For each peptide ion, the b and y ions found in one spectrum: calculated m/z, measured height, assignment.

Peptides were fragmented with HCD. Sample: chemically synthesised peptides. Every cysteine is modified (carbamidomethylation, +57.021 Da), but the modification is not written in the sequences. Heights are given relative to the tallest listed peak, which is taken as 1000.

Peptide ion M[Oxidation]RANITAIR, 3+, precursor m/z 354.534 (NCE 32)
<pre>
175.119 | 950 y1
288.203 | 320 y2
304.144 | 61 b2
359.240 | 984 y3
375.181 | 88 b3
457.780 | 20 y8++
460.288 | 902 y4
489.224 | 1000 b4
573.372 | 34 y5
602.308 | 121 b5
</pre>

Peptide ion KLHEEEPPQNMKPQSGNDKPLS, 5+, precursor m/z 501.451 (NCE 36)
<pre>
106.050 | 315 y1
110.071 | 124 imm(H)
127.087 | 7 b3+++
219.134 | 24 y2
242.186 | 23 b2
256.129 | 7 b6+++
316.187 | 184 y3
319.169 | 46 b5++
379.245 | 68 b3
383.690 | 307 b6++
409.206 | 52 y8++
432.217 | 1000 b7++
444.282 | 57 y4
445.212 | 8 b11+++
473.235 | 11 y9++
480.743 | 199 b8++
508.288 | 33 b4
521.762 | 35 y10++
544.772 | 90 b9++
559.309 | 66 y5
585.809 | 52 y11++
601.794 | 54 b10++
637.330 | 59 b5
651.330 | 16 y12++
667.314 | 30 b11++
673.352 | 59 y6
708.351 | 52 y13++
730.373 | 32 y7
731.361 | 15 b12++
766.373 | 222 b6
817.405 | 29 y8
863.426 | 59 b7
1042.516 | 48 y10
</pre>

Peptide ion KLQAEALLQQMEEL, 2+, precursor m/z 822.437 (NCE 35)
<pre>
132.102 | 307 y1
242.186 | 52 b2
261.145 | 95 y2
370.245 | 118 b3
377.727 | 71 b7++
390.187 | 40 y3
434.269 | 152 b8++
441.282 | 99 b4
498.298 | 203 b9++
521.228 | 39 y4
562.327 | 183 b10++
570.325 | 219 b5
627.847 | 62 b11++
641.362 | 358 b6
649.286 | 30 y5
754.446 | 1000 b7
777.345 | 19 y6
867.530 | 730 b8
995.588 | 370 b9
1123.647 | 239 b10
1254.688 | 61 b11
1383.730 | 38 b12
</pre>

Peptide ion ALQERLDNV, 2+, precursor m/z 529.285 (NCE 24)
<pre>
118.086 | 86 y1
185.128 | 497 b2
232.129 | 224 y2
313.187 | 149 b3
347.156 | 79 y3
413.725 | 48 b7++
437.225 | 611 y7++
442.230 | 42 b4
460.240 | 43 y4
470.746 | 293 b8++
493.767 | 182 y8++
598.331 | 123 b5
616.341 | 122 y5
711.415 | 161 b6
745.384 | 470 y6
826.442 | 344 b7
873.442 | 1000 y7
940.485 | 228 b8
986.527 | 14 y8
</pre>

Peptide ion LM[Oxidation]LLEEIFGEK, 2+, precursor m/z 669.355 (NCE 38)
<pre>
147.113 | 245 y1
261.127 | 1000 b2
276.155 | 70 y2
333.177 | 494 y3
374.211 | 410 b3
480.245 | 809 y4
593.329 | 314 y5
722.372 | 200 y6
851.415 | 537 y7
858.464 | 291 b7
964.499 | 543 y8
1077.583 | 533 y9
</pre>

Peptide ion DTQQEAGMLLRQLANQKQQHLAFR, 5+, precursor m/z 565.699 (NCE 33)
<pre>
175.119 | 679 y1
217.082 | 283 b2
322.187 | 167 y2
393.224 | 399 y3
450.246 | 71 y7++
506.309 | 375 y4
514.293 | 277 y8++
579.992 | 174 y14+++
617.687 | 579 y15+++
635.344 | 400 y10++
643.367 | 374 y5
655.382 | 756 y16+++
670.863 | 374 y11++
699.062 | 311 y17+++
718.069 | 1000 y18+++
727.405 | 220 y12++
741.748 | 644 y19+++
771.426 | 337 y6
784.762 | 314 y20+++
791.434 | 97 y13++
899.485 | 252 y7
1027.580 | 95 y8
</pre>